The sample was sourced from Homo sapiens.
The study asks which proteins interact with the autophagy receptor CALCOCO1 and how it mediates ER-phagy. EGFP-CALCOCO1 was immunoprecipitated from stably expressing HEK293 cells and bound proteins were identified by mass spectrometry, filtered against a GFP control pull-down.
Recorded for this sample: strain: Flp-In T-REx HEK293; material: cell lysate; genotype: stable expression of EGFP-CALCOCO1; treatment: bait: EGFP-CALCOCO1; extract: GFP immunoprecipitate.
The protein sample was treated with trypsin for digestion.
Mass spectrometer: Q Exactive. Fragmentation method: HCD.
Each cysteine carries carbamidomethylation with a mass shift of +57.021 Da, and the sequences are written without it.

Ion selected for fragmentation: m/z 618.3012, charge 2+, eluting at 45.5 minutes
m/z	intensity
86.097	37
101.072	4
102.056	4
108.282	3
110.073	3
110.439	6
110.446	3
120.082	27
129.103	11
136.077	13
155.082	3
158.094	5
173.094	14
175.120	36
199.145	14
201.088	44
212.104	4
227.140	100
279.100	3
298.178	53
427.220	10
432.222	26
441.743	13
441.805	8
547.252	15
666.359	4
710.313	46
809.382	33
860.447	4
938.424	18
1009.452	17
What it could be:
#1 [Formyl]-VVAEVYDQER - 85%
#2 something unlisted - 15%
Mods: formylation on the N-terminus
Formula: C53H82N14O20
Calculated monoisotopic mass: 1234.5830 Da
Precursor error: +3.9 ppm
Intensity explained: 75%
Bonds covered: 7 of 9
Protein match: Poly(U)-binding-splicing factor PUF60 (PUF60, Q9UHX1)
Residues: 542-551
Observed mass: 1234.588 Da
Residues the ladder does not order: V1-V2, Q8-E9
Assigned peaks:
175.120 → y1
432.222 → y3
547.252 → y4
710.313 → y5
809.382 → y6
938.424 → y7
227.140 → b2
298.178 → b3
427.220 → b4
158.094 → y1-NH3
199.145 → a2
173.094 → internal AE-CO
201.088 → internal AE
279.100 → internal YD
101.072 → Imm-Q
102.056 → Imm-E
136.077 → Imm-Y